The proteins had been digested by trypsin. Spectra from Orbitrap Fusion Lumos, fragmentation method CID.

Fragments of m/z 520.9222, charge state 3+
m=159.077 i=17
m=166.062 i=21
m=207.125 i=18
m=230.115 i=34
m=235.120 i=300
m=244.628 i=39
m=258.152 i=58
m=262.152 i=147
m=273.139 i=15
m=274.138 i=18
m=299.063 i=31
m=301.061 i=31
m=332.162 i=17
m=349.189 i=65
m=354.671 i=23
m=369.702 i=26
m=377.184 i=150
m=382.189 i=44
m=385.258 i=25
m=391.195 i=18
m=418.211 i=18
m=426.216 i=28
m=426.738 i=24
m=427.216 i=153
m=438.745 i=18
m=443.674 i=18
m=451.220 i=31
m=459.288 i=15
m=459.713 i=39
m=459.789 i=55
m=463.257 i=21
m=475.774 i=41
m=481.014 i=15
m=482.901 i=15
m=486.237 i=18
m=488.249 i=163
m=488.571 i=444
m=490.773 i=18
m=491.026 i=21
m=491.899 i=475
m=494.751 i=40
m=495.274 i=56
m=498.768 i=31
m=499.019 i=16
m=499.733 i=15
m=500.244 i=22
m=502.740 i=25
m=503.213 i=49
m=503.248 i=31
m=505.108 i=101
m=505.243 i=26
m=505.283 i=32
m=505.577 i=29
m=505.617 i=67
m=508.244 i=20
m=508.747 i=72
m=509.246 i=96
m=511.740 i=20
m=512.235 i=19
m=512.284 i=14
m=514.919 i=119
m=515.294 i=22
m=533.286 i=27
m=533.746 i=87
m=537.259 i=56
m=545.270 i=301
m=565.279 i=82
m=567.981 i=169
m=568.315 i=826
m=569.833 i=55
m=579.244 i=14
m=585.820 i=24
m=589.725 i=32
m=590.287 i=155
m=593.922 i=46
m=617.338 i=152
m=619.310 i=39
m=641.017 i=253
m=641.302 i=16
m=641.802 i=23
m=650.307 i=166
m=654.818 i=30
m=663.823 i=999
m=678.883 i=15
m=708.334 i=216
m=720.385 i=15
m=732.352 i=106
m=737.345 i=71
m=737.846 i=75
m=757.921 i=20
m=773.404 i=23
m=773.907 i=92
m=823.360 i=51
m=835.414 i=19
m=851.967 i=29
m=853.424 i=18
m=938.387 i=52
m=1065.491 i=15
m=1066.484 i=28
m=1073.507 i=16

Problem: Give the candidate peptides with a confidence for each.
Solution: PHFIKDDYGPESR - confident, 99%

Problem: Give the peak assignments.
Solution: 207.125 -> a2, 235.120 -> b2, 244.628 -> y4^2, 262.152 -> y2, 273.139 -> y5^2, 354.671 -> y6^2, 369.702 -> b6^2, 382.189 -> b3, 391.195 -> y3, 418.211 -> b7-18^2, 427.216 -> b7^2, 488.249 -> y4, 488.571 -> y12^3, 495.274 -> b4, 508.747 -> b8^2, 514.919 -> precursor-18^3, 533.746 -> y9^2, 537.259 -> b9^2, 545.270 -> y5, 590.287 -> y10^2, 641.302 -> b11-18^2, 641.802 -> b11-18^2 M+1, 650.307 -> b11^2, 654.818 -> y11-18^2, 663.823 -> y11^2, 708.334 -> y6, 720.385 -> b6-18, 732.352 -> y12^2, 823.360 -> y7, 835.414 -> b7-18, 853.424 -> b7, 938.387 -> y8, 1066.484 -> y9, 1073.507 -> b9